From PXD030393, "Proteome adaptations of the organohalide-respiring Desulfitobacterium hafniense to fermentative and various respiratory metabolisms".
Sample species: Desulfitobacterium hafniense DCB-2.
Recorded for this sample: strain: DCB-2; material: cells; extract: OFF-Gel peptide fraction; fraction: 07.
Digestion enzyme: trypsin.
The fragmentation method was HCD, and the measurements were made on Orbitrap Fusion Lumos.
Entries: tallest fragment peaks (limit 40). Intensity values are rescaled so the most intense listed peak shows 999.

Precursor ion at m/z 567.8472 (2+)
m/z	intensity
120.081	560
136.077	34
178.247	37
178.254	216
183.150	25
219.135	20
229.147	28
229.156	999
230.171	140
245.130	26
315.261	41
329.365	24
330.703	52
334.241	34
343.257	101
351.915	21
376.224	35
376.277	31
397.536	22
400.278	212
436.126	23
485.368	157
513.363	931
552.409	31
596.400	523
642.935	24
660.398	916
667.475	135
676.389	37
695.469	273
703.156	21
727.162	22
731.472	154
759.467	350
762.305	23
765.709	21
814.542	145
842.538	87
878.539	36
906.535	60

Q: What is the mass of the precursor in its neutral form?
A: 1133.680 Da, the result of (m/z minus 1.00728) times 2.

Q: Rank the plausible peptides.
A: [+229.1629]-LGLM[+15.9949]VFPL - 0.99

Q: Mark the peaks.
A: 229.156 y2 | 376.224 y3 | 343.257 b1 | 400.278 b2 | 513.363 b3 | 660.398 b4 | 759.467 b5 | 906.535 b6 | 596.400 b4-CH4SO | 695.469 b5-CH4SO | 842.538 b6-CH4SO | 315.261 a1 | 485.368 a3 | 731.472 a5 | 878.539 a6 | 245.130 int(FP) | 120.081 F immonium | 230.171 whole tag

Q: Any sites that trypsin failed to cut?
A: No site was missed.

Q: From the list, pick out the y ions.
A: y2 and y3.

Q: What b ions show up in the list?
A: b1, b2, b3, b4, b5 and b6.

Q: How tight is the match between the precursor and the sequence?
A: Expected m/z 567.8433; deviation +6.8 ppm.